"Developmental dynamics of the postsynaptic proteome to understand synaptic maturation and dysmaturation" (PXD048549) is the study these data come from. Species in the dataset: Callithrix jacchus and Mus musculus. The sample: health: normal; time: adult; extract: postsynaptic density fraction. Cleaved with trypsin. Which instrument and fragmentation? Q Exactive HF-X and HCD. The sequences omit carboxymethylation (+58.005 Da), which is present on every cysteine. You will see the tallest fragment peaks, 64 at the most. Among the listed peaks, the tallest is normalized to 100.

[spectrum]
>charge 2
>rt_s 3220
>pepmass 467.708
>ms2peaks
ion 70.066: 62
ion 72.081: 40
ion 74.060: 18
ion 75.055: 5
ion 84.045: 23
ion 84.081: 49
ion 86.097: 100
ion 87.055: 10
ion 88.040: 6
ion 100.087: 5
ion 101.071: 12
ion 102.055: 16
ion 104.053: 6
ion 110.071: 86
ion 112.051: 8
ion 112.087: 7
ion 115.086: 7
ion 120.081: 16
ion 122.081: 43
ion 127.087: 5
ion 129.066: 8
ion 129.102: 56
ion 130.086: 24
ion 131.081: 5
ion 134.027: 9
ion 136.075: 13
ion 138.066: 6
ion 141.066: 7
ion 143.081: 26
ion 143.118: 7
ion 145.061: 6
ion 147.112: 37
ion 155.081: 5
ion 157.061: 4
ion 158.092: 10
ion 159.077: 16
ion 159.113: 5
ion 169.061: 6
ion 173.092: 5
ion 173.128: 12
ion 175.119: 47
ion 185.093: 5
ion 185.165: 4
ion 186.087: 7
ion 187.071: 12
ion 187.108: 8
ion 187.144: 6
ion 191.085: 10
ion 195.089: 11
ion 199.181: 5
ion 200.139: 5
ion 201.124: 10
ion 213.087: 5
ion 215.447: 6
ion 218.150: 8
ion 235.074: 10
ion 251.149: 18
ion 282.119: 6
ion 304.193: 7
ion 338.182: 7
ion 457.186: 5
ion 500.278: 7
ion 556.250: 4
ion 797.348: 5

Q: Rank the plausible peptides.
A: HGFDVCAK (prob. 99%)

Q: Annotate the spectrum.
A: 147.112 [y1], 218.150 [y2], 797.348 [y7], 195.089 [b2], 457.186 [b4], 556.250 [b5], 129.102 [y1-H2O], 130.086 [y1-NH3], 200.139 [y2-H2O], 201.124 [y2-NH3], 72.081 [Imm-V], 84.081 [Imm-K-NH3], 88.040 [Imm-D], 110.071 [Imm-H], 120.081 [Imm-F]

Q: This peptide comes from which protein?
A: Solute carrier family 12 member 5 (Slc12a5, Q91V14, Mus musculus), residues 320 to 327; number of other genes with the same peptide: 1.

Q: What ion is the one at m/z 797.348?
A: Ion y7 is the peak at m/z 797.348: the last 7 residues (GFDVCAK), charge 1+.

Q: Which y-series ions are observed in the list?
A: y1, y2 and y7.